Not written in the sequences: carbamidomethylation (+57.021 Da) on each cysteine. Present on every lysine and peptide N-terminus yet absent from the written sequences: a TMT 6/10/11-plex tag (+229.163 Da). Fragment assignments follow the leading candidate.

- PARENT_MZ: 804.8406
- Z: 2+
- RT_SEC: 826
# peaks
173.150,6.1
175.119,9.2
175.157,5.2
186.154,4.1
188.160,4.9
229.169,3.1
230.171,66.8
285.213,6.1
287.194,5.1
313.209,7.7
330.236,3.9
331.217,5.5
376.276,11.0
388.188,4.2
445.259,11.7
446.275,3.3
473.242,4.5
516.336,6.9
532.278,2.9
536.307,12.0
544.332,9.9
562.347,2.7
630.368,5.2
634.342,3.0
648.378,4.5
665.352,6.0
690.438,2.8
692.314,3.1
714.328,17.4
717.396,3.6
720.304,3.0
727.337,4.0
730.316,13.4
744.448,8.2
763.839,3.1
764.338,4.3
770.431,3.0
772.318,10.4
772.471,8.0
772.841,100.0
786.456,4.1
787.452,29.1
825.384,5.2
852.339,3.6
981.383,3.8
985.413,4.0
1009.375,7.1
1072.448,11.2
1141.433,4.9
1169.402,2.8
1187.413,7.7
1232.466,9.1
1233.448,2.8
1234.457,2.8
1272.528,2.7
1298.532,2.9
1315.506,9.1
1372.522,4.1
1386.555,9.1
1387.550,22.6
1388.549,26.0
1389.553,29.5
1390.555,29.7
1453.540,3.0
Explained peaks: 772.84 [precursor-CH4SO^2], 230.17 [intact tag], 536.31 [y2], 1072.45 [y6], 376.28 [y1], 1232.47 [y7], 1009.38 [b6-CH4SO], 665.35 [y3], 825.38 [y4], 473.24 [b2-CH4SO], 985.41 [y5], 720.30 [b4-CH4SO], 1169.40 [b7-CH4SO]
Match: M[+15.9949]CSCCECK
Assignment confidence: 90%
Close rivals: none found
Modifications: oxidation on M1
Elemental formula: C55[13C]8H107N15[15N]2O21S5
Calculated mass: 1607.6640 Da
Precursor error: +1.6 ppm
Cleavages seen: 7 of 7
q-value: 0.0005
Organism: Homo sapiens
Order not fixed by the main ion series: none

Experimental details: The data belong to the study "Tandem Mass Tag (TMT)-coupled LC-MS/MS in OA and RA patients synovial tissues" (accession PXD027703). Source organism: Homo sapiens. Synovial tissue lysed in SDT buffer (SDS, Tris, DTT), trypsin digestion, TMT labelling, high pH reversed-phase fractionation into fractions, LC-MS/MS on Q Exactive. Conditions of this sample: run type: fraction series; material: synovial tissue; mixed groups: rheumatoid arthritis pools and osteoarthritis pools; extract: high pH reversed-phase peptide fraction. Digestion enzyme: trypsin. Fragment spectra were generated by HCD and measured on Q Exactive.